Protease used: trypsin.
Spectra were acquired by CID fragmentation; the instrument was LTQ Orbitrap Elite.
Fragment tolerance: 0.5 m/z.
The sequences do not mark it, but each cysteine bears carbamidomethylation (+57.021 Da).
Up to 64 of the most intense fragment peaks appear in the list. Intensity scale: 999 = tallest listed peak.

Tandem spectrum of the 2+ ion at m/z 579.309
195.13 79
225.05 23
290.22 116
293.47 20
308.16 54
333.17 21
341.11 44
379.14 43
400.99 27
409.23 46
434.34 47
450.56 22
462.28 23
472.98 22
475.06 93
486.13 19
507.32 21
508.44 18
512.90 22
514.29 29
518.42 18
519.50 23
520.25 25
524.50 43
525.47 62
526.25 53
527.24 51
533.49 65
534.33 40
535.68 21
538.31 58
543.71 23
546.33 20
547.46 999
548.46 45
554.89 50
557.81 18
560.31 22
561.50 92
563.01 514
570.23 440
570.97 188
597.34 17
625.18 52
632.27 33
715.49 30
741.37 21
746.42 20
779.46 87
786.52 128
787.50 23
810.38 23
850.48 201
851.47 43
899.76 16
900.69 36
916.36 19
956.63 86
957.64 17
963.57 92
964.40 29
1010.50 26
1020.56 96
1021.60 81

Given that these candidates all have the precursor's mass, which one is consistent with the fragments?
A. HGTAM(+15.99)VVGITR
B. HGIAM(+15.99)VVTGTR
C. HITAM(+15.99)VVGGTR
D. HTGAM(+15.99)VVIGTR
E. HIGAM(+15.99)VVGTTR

Which one? B, HGIAM(+15.99)VVTGTR.

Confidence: confident
Assignments:
195.13 → b2
290.22 → b3-H2O
308.16 → b3
333.17 → y3
379.14 → b4
434.34 → y4
526.25 → b5
570.23 → precursor-H2O++
779.46 → y7
850.48 → y8
851.47 → y8 isotope
963.57 → y9
964.40 → y9 isotope
1020.56 → y10